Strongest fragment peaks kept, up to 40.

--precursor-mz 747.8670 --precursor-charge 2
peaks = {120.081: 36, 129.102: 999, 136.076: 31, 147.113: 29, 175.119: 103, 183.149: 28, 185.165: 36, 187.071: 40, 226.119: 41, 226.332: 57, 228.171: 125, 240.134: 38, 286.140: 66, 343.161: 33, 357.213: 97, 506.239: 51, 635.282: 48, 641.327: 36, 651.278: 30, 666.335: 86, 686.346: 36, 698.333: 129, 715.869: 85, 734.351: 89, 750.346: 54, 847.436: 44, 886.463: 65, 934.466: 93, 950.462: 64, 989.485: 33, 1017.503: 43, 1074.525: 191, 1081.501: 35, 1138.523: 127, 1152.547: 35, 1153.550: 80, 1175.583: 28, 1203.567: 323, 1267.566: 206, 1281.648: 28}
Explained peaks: 175.12 y1 +R, 506.24 y4 +AME, 635.28 y5 +E, 734.35 y6 +V, 847.44 y7 +I, 934.47 y8 +S, 1081.50 y9 +M[Oxidation], 1138.52 y10 +G, 1267.57 y11 +E, 698.33 y12^2 +K, 228.17 b2 +VK, 357.21 b3 +E, 1017.50 y9-CH4SO, 1074.53 y10-CH4SO, 1203.57 y11-CH4SO, 666.34 y12-CH4SO^2, 715.87 precursor-CH4SO^2
Peptide candidates:
  VKEGM[Oxidation]SIVEAMER: 99%
Molecular formula: C61H107N17O22S2; Monoisotopic mass: 1493.7218 Da; Precursor error: -1.6 ppm; Backbone bonds with an ion: 10 of 12; Order not shown by the fragments: A10-E12

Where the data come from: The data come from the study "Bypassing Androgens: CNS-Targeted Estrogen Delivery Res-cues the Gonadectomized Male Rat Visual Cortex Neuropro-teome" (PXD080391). Origin (species): Rattus norvegicus. The sample: strain: Brown Norway; material: visual cortex; treatment: orchiectomy. Peptides were generated by digestion with trypsin. MS/MS acquired on Orbitrap Exploris 480.